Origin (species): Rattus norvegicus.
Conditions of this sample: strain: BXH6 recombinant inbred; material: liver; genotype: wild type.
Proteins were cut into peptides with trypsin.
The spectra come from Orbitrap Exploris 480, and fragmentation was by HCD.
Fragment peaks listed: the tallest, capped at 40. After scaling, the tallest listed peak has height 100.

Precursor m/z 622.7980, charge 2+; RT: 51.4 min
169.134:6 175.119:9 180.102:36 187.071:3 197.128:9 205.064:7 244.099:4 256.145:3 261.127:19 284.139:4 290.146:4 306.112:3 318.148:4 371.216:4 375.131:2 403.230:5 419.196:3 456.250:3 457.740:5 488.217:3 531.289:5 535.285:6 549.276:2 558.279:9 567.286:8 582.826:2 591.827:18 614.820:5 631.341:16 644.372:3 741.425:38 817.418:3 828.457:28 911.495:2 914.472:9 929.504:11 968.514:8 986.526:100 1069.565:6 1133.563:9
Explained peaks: 631.341 (y7), 914.472 (y9), 457.740 (y9 2+), 187.071 (b2), 817.418 (y8)
Ranked matches:
- ADGSPWPSVGSGK, probability 0.90
PTMs: none | Calculated monoisotopic mass: 1243.5833 Da | Bonds covered: 4 of 12 | Neutral mass: 1243.581 Da